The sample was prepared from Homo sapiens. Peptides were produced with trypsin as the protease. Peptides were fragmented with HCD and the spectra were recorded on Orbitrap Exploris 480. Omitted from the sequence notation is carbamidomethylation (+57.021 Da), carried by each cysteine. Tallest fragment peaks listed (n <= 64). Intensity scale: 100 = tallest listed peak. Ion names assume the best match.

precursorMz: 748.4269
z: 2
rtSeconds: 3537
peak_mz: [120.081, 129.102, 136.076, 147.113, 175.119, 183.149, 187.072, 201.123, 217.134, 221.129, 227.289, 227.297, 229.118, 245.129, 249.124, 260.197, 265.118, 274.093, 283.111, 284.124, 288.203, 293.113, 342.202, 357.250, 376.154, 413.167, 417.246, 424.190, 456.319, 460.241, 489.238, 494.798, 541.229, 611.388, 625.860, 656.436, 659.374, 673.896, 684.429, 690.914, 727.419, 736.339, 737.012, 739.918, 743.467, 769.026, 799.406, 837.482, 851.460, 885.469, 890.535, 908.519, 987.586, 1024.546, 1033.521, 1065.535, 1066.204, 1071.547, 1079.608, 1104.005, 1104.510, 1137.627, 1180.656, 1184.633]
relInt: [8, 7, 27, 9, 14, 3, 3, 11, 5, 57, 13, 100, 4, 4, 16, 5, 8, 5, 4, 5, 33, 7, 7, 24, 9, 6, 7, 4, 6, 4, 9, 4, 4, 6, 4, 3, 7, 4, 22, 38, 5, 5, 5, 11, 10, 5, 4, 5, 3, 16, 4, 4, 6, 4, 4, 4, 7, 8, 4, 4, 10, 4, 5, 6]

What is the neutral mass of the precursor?
By the relation M = (m/z − 1.00728) × 2, M is 1494.839 Da.

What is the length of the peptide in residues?
Residue count: 12.

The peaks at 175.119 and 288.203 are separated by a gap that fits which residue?
That is a gap of 113.084, so it matches leucine or isoleucine (L/I) (residue mass 113.084).

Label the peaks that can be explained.
y(1) 175.12
y(2) 288.20
y(3) 417.25
y(5) 659.37
y(7) 885.47
y(11)^2+ 690.91
b(2) 229.12
b(3) 342.20
b(5) 611.39
b(7) 837.48
b(9) 1079.61
y(8)-NH3 1024.55
y(9)-NH3 1137.63
y(10)-NH3^2+ 625.86
a(2) 201.12
prec-NH3^2+ 739.92

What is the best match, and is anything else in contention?
1. DILLRPELEELR (confidence 0.99)